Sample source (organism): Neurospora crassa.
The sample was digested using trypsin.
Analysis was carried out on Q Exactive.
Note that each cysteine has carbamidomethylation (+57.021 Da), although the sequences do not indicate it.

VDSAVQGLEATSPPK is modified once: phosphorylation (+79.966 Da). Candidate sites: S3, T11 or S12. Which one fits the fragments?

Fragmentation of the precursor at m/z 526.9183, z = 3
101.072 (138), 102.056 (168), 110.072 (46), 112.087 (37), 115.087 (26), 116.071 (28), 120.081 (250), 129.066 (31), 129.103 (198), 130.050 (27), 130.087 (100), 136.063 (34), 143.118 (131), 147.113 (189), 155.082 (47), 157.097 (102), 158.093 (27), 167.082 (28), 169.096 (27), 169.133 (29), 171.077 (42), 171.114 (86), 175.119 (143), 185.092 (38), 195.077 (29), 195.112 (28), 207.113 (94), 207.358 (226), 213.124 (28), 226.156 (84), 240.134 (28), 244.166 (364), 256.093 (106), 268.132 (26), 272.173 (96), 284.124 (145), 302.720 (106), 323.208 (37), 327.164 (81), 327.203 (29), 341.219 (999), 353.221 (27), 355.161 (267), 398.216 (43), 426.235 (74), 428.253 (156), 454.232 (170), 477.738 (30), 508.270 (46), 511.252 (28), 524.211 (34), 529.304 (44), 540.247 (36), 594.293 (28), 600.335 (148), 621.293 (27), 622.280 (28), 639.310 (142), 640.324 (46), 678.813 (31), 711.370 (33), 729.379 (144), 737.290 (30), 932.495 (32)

Position of the modification: S3. Written out: VDS(+79.97)AVQGLEATSPPK. The ions y5 at 529.304, y6 at 600.335 and y7 at 729.379 fit S3 and not T11. y4 at 428.253, y6 at 600.335 and y7 at 729.379 can be explained by S3 but not by S12.

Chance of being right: 98%
Fragment ions:
- imm Q, 101.072
- imm E, 102.056
- y1-18, 129.103
- y1-17, 130.087
- y1, 147.113
- internal SP-28, 157.097
- internal SP-18, 167.082
- y3^2, 171.114
- internal SP, 185.092
- internal PP, 195.112
- y2-18, 226.156
- y2, 244.166
- b3-98, 284.124
- y3-18, 323.208
- y3, 341.219
- b4-98, 355.161
- y4, 428.253
- b5-98, 454.232
- y5, 529.304
- y6, 600.335
- b7-98, 639.310
- y7-18, 711.370
- y7, 729.379
- b7, 737.290